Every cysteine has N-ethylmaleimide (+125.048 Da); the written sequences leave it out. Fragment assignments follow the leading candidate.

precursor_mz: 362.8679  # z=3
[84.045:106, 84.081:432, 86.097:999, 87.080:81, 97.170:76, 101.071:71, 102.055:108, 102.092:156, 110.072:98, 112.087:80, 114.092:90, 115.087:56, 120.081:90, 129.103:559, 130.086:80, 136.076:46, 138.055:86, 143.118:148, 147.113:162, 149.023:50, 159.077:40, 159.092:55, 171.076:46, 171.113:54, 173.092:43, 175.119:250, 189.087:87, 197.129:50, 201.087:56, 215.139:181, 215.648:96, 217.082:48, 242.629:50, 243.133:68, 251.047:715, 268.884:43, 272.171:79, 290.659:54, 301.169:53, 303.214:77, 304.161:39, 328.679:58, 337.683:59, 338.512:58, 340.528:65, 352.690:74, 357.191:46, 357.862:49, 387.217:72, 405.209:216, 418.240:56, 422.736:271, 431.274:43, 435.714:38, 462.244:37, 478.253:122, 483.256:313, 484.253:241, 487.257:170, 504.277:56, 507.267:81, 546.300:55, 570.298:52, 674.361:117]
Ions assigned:
m/z 147.113: y1+ +K
m/z 303.214: y2+ +R
m/z 431.274: y3+ +Q
m/z 546.300: y4+ +D
m/z 674.361: y5+ +Q
m/z 337.683: y5++
m/z 387.217: y6++ +V
m/z 422.736: y7++ +A
m/z 487.257: y8++ +E
m/z 243.133: b2+ +LE
m/z 129.103: y1-H2O+
m/z 130.086: y1-NH3+
m/z 328.679: y5-H2O++
m/z 478.253: y8-H2O++
m/z 215.139: a2+
m/z 357.191: prec-NH3+++
m/z 84.045: immonium E-H2O
m/z 84.081: immonium K-NH3
m/z 86.097: immonium L/I
m/z 101.071: immonium Q
m/z 102.055: immonium E
m/z 112.087: immonium R-NH3
Call: LEAVQDQRK, probability 0.99
PTMs: none
Calculated mass: 1085.5829 Da
Precursor mass error: -1.0 ppm
Share of listed intensity explained: 49%
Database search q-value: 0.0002
Protein's organism: Drosophila melanogaster
Observed mass: 1085.582 Da
Stretches of unproven order: none

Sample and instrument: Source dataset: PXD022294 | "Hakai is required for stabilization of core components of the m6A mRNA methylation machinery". Sample species: Drosophila melanogaster. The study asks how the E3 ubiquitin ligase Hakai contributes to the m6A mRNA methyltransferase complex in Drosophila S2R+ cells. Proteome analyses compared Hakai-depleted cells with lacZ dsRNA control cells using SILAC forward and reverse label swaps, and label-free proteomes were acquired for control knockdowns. Experimental condition: strain: S2R+; material: cells; genotype: control knockdown (lacZ dsRNA). Proteolysis was carried out with trypsin. Instrument: Q Exactive Plus (fragmentation by HCD).